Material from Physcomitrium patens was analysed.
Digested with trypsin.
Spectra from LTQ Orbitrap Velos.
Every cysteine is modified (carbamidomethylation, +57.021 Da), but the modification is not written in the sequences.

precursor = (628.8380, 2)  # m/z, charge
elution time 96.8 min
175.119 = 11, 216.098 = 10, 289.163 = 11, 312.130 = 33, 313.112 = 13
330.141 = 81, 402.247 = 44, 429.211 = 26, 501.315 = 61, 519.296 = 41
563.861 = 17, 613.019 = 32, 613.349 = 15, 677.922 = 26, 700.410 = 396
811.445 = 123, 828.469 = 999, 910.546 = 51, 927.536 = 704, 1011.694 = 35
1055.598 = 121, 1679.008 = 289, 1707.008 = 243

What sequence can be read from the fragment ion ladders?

A precursor at m/z 628.8380 with charge 2+ means a neutral mass of 1255.661 Da.

y series, C-terminal residue first, counted from water plus a proton (19.018):
y1 175.119: +156.101 = R
y2 289.163: +114.044 = N
y3 402.247: +113.084 = L/I
y4 501.315: +99.068 = V
y6 700.410: +199.095 = a gap, perhaps A + Q
y7 828.469: +128.059 = Q
y8 927.536: +99.067 = V
y9 1055.598: +128.062 = Q
From: last y ion; to: whole peptide (MH+); difference: 201.07 = a gap, perhaps N + S

Take a proton (1.007) as the start and read the b series from the N-terminus:
b 330.141: +329.134 = unidentified residues
b 429.211: +99.070 = V

Partial sequence: <201.07>QVQ<199.095>VLNR. L = Leu or Ile.

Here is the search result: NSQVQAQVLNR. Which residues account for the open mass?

- NS: calculated 201.075, observed 201.07
- AQ: calculated 199.096, observed 199.095
The whole peptide comes to 1255.663 Da, against 1255.661 measured.

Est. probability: 99%
Peak identities: 175.119 is y1, 216.098 is SQ internal, 289.163 is y2, 312.130 is b3-H2O, 313.112 is b3-NH3, 330.141 is b3, 402.247 is y3, 429.211 is b4, 501.315 is y4, 700.410 is y6, 811.445 is y7-NH3, 828.469 is y7, 927.536 is y8, 1055.598 is y9